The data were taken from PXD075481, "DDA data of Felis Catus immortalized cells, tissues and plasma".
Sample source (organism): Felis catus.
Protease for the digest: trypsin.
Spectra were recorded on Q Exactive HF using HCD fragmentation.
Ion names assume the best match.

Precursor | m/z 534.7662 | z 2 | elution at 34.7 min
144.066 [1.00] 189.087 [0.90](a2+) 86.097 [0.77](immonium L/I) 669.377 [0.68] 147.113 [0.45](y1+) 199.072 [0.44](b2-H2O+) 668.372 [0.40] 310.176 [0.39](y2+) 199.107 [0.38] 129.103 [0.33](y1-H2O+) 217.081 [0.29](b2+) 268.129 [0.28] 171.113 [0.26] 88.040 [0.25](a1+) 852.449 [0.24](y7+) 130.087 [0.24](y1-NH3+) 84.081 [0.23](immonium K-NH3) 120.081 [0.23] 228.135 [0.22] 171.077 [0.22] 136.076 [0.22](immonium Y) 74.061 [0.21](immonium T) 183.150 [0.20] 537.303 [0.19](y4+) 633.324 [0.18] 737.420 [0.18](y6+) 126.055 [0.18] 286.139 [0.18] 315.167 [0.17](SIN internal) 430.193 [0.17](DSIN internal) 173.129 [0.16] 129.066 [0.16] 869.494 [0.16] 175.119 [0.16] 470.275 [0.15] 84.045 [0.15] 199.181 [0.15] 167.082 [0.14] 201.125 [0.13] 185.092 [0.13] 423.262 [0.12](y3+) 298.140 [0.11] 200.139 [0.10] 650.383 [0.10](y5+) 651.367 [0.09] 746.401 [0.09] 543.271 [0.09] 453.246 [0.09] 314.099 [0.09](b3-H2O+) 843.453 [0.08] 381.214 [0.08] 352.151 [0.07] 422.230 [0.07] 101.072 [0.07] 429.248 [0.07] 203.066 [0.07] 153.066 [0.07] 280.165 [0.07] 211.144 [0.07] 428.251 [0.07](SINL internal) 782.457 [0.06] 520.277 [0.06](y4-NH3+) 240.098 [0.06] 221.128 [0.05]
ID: DTDSINLYK
Confidence: 0.99
Mods: none; Formula: C46H73N11O18; Monoisotopic mass: 1067.5135 Da; Mass error: +4.1 ppm; Cleavages seen: 7 of 8; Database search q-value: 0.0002; From protein: Importin N-terminal domain-containing protein (XPO1, A0ABI7VS72); Taxon: Felis catus; Measured neutral mass: 1067.518 Da; Residues whose order the peaks leave open: D1-T2